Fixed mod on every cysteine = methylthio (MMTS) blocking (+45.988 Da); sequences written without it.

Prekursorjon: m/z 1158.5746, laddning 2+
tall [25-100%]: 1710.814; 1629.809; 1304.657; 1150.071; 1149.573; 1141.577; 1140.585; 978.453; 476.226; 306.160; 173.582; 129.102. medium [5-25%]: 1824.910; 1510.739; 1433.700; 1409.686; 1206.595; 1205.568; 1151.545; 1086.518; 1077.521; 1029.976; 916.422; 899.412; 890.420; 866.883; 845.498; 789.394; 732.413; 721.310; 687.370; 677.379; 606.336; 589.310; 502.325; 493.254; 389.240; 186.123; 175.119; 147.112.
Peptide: QVQHLAETGSSMSDLTELLEK
Certainty: near certain, 99%
Modified residues: none
Chemical formula: C97H162N26O37S
Calculated monoisotopic mass: 2315.1315 Da
Mass error: +1.4 ppm
Matched intensity: 45%
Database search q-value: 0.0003
Taxon: Mus musculus
Observed mass: 2315.135 Da
Fragment ions:
m/z 129.102: y_1-H2O+
m/z 147.112: y_1+
m/z 389.240: y_3+
m/z 476.226: b_4-NH3+
m/z 493.254: b_4+
m/z 502.325: y_4+
m/z 589.310: b_5-NH3+
m/z 606.336: b_5+
m/z 677.379: b_6+
m/z 732.413: y_6+
m/z 789.394: b_7-NH3+
m/z 845.498: y_7+
m/z 899.412: b_17-NH3++
m/z 1149.573: precursor-H2O++
m/z 1150.071: precursor-NH3++
m/z 1409.686: y_13+
m/z 1510.739: y_14+
m/z 1710.814: y_16+

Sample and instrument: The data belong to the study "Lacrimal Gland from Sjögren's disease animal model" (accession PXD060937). The sample under study is from Mus musculus. Sample conditions: material: lacrimal gland; strain: BALB/c; health: healthy control; time: 38 weeks of age; extract: urea lysate, S-Trap tryptic digest. Enzyme: trypsin. Recorded with HCD fragmentation (instrument: Orbitrap Fusion ETD).